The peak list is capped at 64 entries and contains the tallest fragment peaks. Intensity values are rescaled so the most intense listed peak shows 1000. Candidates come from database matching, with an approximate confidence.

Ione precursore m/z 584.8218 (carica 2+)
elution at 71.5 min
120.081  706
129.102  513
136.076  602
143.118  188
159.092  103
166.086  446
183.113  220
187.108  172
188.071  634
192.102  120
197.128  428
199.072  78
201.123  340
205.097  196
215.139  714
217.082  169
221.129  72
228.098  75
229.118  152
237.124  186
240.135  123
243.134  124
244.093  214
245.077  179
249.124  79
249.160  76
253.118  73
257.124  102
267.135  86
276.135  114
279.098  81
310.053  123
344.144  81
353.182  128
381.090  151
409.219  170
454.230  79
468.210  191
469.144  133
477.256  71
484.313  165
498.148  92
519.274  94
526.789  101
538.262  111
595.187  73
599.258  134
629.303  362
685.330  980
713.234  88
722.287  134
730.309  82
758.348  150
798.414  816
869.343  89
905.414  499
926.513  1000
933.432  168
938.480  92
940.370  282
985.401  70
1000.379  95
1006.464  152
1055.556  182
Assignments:
166.086 y(1)
409.219 y(3)
538.262 y(4)
685.330 y(5)
798.414 y(6)
926.513 y(7)
1055.556 y(8)
243.134 b(2)
484.313 b(4)
519.274 y(8)-H2O++
215.139 a(2)
120.081 imm(F)
Leading candidate: IEKIFESRF, firm, 99%
Formula: C55H85N13O15
Theoretical neutral mass: 1167.6288 Da
Precursor mass error: +0.2 ppm
Intensity explained: 38%
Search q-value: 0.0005
Organism: Homo sapiens
Stretches of unproven order: S7-R8

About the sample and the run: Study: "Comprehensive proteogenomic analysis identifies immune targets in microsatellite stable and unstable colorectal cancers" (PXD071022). Sample origin: Homo sapiens. Sample details: material: primary tumor tissue (large intestine); clinical group: colorectal adenocarcinoma; extract: HLA class I peptides (W6/32 immunoprecipitation). Prep note: protease digestion skipped. Mass spectrometer: Orbitrap Ascend.